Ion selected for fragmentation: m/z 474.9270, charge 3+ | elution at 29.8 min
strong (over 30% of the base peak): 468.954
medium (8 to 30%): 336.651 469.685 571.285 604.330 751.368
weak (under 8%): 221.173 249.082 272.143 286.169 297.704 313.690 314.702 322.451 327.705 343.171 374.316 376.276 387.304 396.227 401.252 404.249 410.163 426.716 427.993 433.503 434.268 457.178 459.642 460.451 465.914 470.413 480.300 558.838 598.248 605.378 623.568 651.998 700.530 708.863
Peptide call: (+229.16)-FGHTFC(+125.05)K(+229.16)
Confidence: very likely, 90%
Lower-ranked matches: -
PTMs: a TMT 6/10/11-plex tag on the N-terminus, N-ethylmaleimide on C6 and a TMT 6/10/11-plex tag on K7; Error: +4.2 ppm; Cleavages seen: 4 of 6; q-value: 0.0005; Species: Mus musculus; Precursor neutral mass: 1421.759 Da
Fragment assignments: 604.330 -> y2 | 376.276 -> y1 | 286.169 -> b3^2+ | 426.716 -> y4^2+ | 434.268 -> b2

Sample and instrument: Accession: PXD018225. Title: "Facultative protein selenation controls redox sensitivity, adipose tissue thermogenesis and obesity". The analysed material came from Mus musculus. Proteolysis was carried out with trypsin. Mass spectrometer LTQ Orbitrap Velos, fragmentation CID.